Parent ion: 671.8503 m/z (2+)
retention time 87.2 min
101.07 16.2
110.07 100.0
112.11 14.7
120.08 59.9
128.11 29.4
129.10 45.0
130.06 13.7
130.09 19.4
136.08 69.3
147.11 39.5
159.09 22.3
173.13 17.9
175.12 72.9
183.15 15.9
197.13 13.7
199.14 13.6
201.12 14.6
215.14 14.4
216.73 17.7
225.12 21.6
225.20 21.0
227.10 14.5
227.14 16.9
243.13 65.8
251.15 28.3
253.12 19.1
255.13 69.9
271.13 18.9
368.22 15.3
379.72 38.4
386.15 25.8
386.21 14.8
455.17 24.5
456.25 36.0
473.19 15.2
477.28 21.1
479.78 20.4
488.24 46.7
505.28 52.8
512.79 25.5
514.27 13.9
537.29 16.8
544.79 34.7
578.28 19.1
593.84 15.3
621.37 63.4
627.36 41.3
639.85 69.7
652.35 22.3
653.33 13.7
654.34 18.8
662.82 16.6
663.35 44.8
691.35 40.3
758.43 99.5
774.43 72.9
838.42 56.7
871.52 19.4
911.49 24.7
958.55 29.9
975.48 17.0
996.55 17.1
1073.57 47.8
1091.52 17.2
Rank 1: (+26)-IDLHFLQQM(ox)R
Reliability: 85%
Matched intensity: 46%
Protein: Deaminated glutathione amidase (Nit1, Q8VDK1)
Protein positions: 292-301
Species: Mus musculus
Precursor neutral mass: 1341.686 Da
Residues whose order the peaks leave open: I1-D2, L6-M9
Annotated peaks: [(101.07, "imm(Q)"), (110.07, "imm(H)"), (112.11, "a1"), (120.08, "imm(F)"), (175.12, "y1"), (227.14, "a2"), (255.13, "b2"), (368.22, "b3"), (386.21, "y3-CH4SO"), (456.25, "y7-CH4SO++"), (477.28, "a4"), (488.24, "y7++"), (505.28, "b4"), (512.79, "y8-CH4SO++"), (544.79, "y8++"), (627.36, "y5-CH4SO"), (639.85, "precursor-CH4SO++"), (652.35, "b5"), (691.35, "y5"), (774.43, "y6-CH4SO"), (838.42, "y6"), (911.49, "y7-CH4SO"), (975.48, "y7")]

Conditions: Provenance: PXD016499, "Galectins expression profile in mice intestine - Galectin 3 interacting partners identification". Organism: Mus musculus. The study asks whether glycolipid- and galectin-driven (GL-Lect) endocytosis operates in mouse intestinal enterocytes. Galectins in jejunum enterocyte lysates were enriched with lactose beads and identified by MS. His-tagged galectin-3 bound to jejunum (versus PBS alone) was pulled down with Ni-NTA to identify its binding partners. Experimental condition: strain: C57BL/6; material: jejunum enterocytes. Enzyme used for proteolysis: trypsin. The peptide ions were fragmented by HCD.